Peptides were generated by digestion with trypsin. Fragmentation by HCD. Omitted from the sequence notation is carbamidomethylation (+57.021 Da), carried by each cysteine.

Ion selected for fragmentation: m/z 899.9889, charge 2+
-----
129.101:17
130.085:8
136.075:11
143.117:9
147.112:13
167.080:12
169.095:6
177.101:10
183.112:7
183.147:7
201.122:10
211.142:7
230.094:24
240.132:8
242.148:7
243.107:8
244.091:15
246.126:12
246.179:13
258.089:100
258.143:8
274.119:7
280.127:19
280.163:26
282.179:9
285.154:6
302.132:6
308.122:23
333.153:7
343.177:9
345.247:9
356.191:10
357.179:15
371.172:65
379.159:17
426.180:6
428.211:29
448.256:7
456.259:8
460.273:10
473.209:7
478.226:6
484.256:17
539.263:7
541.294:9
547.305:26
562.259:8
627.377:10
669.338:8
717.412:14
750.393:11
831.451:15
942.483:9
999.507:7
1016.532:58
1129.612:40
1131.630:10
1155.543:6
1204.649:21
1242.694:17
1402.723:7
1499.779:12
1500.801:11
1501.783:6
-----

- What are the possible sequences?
  1) LSVPCILGQNGISDVVK, confident, 99%

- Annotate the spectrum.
  147.112 y_1
246.179 y_2
345.247 y_3
460.273 y_4
547.305 y_5
717.412 y_7
831.451 y_8
1016.532 y_10
1129.612 y_11
1242.694 y_12
1402.723 y_13
1499.779 y_14
750.393 y_14++
201.122 b_2
129.101 y_1-H2O
130.085 y_1-NH3
942.483 y_9-NH3
999.507 y_10-NH3
183.112 b_2-H2O
282.179 b_3-H2O
539.263 b_5-H2O
240.132 int. GIS-H2O
258.143 int. GIS
285.154 int. NGI
302.132 int. SDV
371.172 int. PCI
484.256 int. PCIL
669.338 int. PCILGQ

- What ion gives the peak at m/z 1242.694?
  Peak at m/z 1242.694, assigned y_12: the last 12 residues (ILGQNGISDVVK), charge 1+.

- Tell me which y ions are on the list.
  y1, y2, y3, y4, y5, y7, y8, y10, y11, y12, y13 and y14.

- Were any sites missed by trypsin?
  No.